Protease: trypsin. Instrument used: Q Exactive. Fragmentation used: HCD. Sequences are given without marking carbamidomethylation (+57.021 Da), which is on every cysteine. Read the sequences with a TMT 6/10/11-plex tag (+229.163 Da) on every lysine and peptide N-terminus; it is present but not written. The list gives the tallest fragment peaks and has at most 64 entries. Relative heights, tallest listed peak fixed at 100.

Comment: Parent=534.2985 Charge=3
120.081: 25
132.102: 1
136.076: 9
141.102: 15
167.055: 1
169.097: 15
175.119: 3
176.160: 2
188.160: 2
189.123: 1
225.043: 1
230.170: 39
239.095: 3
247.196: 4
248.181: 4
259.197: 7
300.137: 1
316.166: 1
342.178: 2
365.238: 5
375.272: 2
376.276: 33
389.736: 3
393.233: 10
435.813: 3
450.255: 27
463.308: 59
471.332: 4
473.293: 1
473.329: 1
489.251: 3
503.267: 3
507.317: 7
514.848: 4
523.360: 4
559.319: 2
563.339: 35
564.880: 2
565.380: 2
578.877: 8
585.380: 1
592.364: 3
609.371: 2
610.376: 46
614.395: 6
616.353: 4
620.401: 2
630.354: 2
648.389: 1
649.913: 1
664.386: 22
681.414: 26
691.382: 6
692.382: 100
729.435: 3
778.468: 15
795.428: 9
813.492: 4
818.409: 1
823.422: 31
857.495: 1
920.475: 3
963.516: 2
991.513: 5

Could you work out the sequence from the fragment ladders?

Taking the precursor at m/z 534.2985 with its charge of 3+, we get a neutral mass of 1599.874 Da.

y series, read from the C-terminus, starting from water plus a proton (19.018):
y1 376.276: +357.258 = K(+229.16)
y2 463.308: +87.032 = S
y3 610.376: +147.068 = F
y4 681.414: +71.038 = A
y5 778.468: +97.054 = P
Last y ion to whole peptide (MH+): 822.41 = a stretch that the mass alone does not identify

b ions in order from the N-terminus, measured from a proton (1.007):
b1 393.233: +392.226 = Y with the terminal +229.16
b2 450.255: +57.022 = G
b3 563.339: +113.084 = L/I
b4 692.382: +129.043 = a gap consistent with E
b5 823.422: +131.040 = M
b6 920.475: +97.053 = P
b7 991.513: +71.038 = A
Interval from the last b ion to the full peptide (MH+ less H2O): 591.36 = a stretch that the mass alone does not identify

Partial sequence: YGL[129.043 Da]MPAFSK. Each L may be isoleucine.

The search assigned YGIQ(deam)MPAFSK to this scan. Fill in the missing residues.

129.043 = Q(deam) (calculated 129.043)
Calculated mass 1599.874 Da; observed 1599.874 Da.

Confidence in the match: 99%
Peaks accounted for:
- 692.38: b4
- 463.31: y2
- 610.38: y3
- 230.17: whole tag
- 563.34: b3
- 376.28: y1
- 823.42: b5
- 450.26: b2
- 681.41: y4
- 120.08: immonium F
- 664.39: y4-NH3
- 778.47: y5
- 169.10: int(PA)
- 141.10: int(PA-CO)
- 393.23: b1
- 795.43: a5
- 136.08: immonium Y
- 365.24: a1
- 991.51: b7
- 389.74: y5²⁺
- 920.48: b6
- 592.36: y3-H2O
- 963.52: a7
- 316.17: int(PAF)
- 300.14: int(MPA)